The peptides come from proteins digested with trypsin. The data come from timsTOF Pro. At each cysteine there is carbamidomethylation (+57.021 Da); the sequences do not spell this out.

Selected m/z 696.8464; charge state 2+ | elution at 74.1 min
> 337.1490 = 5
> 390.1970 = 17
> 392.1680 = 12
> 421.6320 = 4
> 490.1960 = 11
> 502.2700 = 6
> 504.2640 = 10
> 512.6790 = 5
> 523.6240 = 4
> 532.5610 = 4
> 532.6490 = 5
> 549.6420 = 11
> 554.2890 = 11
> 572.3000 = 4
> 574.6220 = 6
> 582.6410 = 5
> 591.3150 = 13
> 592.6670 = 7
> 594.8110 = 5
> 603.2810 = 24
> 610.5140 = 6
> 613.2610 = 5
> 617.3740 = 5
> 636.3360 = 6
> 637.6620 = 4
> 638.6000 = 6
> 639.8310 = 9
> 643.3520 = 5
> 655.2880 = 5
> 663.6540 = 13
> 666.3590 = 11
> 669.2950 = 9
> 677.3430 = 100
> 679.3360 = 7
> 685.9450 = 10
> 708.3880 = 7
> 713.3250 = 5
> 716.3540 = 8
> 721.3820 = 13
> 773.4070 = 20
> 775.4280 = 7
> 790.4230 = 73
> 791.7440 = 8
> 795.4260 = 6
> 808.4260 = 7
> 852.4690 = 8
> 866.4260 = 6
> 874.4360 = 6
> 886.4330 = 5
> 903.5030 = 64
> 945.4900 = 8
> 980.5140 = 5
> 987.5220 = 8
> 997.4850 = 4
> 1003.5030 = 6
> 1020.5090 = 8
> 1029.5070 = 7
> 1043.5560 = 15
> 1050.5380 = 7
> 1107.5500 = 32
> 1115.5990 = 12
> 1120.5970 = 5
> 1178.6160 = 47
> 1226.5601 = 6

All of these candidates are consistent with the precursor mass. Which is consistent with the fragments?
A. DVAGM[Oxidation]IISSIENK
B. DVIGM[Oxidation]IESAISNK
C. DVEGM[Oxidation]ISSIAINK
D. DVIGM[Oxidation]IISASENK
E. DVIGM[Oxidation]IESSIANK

Answer: A, DVAGM[Oxidation]IISSIENK.

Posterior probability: 99%
Ion assignments:
677.34  y6
790.42  y7
903.50  y8
1178.62  y11
1107.55  y10
603.28  b6
773.41  y7-NH3
390.20  y3
490.20  b5
554.29  y10²⁺
716.35  b7
1050.54  y9
1003.50  b10
572.30  y5-H2O